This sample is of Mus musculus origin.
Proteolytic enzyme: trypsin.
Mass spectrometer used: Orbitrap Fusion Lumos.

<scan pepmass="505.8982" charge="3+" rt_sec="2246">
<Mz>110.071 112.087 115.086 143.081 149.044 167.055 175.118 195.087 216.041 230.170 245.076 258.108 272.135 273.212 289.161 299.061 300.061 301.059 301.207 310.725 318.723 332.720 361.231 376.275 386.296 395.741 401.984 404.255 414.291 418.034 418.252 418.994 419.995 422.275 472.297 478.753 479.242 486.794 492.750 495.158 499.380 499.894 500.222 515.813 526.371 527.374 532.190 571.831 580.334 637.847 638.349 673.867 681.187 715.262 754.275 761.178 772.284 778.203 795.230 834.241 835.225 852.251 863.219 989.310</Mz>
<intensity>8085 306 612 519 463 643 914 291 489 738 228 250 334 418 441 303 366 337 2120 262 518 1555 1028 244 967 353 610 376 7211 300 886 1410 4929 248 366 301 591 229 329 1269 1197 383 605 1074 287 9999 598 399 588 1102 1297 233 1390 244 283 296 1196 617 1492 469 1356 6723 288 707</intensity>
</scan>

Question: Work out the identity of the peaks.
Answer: [(175.118, "y_1"), (289.161, "y_2"), (532.190, "y_3"), (681.187, "y_4"), (795.230, "y_5"), (852.251, "y_6"), (989.310, "y_7"), (495.158, "y_7^2+"), (301.207, "b_1"), (414.291, "b_2"), (527.374, "b_3"), (332.720, "b_4^2+"), (361.231, "b_5^2+"), (418.252, "b_6^2+"), (492.750, "b_7^2+"), (272.135, "y_2-NH3"), (778.203, "y_5-NH3"), (835.225, "y_6-NH3"), (273.212, "a_1"), (386.296, "a_2"), (499.380, "a_3"), (499.894, "precursor-H2O^3+"), (500.222, "precursor-NH3^3+"), (195.087, "int HG"), (110.071, "H immonium"), (112.087, "R-NH3 immonium"), (216.041, "Y(ph) immonium"), (230.170, "intact tag")]

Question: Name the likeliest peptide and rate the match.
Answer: [TMT6plex]-ALLHGNC[Methylthio]Y[Phospho]NR
Probability: 99%

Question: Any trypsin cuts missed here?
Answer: Count: 0.

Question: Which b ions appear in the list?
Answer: b1, b2, b3, b4, b5, b6 and b7.

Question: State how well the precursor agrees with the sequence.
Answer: Expected m/z 505.8982; deviation +0.1 ppm.